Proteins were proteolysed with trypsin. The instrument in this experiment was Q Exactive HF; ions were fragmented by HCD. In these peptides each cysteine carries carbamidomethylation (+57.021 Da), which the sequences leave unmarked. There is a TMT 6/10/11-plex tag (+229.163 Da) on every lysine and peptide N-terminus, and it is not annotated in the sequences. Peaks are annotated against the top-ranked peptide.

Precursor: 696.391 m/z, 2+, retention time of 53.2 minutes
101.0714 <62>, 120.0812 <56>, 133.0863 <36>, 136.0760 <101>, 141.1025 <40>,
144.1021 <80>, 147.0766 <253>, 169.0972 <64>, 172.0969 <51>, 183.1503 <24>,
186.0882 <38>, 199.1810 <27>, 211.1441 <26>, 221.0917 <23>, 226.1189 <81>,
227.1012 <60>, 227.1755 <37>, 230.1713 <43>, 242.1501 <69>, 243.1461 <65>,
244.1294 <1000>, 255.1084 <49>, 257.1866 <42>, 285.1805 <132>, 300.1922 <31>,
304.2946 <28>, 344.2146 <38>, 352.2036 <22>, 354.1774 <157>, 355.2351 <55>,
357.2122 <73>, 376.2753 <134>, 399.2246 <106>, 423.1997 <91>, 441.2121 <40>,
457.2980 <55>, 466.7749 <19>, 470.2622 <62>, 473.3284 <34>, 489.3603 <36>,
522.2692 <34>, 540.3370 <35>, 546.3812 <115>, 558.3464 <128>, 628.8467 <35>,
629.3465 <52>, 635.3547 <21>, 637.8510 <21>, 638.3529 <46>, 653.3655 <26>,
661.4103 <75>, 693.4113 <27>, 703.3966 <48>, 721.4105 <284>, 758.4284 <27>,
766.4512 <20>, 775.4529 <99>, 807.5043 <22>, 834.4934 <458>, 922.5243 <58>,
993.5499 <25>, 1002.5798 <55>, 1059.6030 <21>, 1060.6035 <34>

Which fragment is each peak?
{"b5": 834.4934, "b4": 721.4105, "int(PAGQ)": 354.1774, "b3": 558.3464, "imm Y": 136.0760, "int(PAG)": 226.1189, "imm Q": 101.0714, "b7": 1002.5798, "b2": 457.2980, "b4-H2O": 703.3966, "tag ion": 230.1713, "int(PAGQS)": 441.2121, "b1": 344.2146, "b3-H2O": 540.3370, "a4": 693.4113, "y7-H2O": 653.3655, "b8": 1059.6030}

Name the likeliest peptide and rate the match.
* NITYLPAGQSV (firm)